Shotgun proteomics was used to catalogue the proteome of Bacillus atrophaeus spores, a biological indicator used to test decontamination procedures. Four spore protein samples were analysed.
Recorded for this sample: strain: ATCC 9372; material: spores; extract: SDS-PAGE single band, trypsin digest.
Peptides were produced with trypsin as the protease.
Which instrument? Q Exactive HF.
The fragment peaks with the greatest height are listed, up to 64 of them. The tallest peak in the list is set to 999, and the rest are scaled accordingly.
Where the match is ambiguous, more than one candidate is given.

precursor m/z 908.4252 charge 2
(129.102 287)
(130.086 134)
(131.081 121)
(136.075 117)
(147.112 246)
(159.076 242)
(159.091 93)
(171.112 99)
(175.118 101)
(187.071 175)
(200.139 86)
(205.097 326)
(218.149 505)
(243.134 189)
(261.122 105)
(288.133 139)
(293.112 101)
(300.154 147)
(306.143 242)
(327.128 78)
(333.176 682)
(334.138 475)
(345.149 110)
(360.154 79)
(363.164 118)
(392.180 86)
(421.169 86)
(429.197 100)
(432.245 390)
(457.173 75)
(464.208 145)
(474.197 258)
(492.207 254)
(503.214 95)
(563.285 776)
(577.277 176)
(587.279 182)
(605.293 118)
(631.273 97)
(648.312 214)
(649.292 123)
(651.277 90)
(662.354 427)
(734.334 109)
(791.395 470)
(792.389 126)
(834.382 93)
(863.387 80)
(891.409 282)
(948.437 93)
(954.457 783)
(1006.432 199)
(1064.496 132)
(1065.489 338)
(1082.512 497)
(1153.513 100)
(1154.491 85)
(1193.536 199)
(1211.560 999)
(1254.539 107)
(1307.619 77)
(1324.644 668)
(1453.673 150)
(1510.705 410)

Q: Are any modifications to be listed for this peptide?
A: No, none.

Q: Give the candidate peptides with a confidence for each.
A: SAFGELEQYEVMVDAK - very high, 99%

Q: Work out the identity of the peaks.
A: 147.112: y1, 218.149: y2, 333.176: y3, 432.245: y4, 563.285: y5, 662.354: y6, 791.395: y7, 954.457: y8, 1082.512: y9, 1211.560: y10, 1324.644: y11, 1453.673: y12, 1510.705: y13, 159.076: b2, 306.143: b3, 363.164: b4, 492.207: b5, 605.293: b6, 734.334: b7, 1154.491: b10, 129.102: y1-H2O, 130.086: y1-NH3, 200.139: y2-H2O, 1064.496: y9-H2O, 1065.489: y9-NH3, 1307.619: y11-NH3, 288.133: b3-H2O, 474.197: b5-H2O, 587.279: b6-H2O, 131.081: a2, 187.071: internal-GE, 205.097: internal-FG, 243.134: internal-EL, 293.112: internal-YE, 300.154: internal-GEL, 334.138: internal-FGE, 392.180: internal-YEV, 421.169: internal-EQY, 429.197: internal-GELE, 136.075: imm Y
Probably co-isolated: VASGIELSLKQEDVTFDGWAIEC(cam)R (3+), giving 171.112: b2, 175.118: y1, 577.277: y4, 648.312: y5, 891.409: y7, 1006.432: y8, 1153.513: y9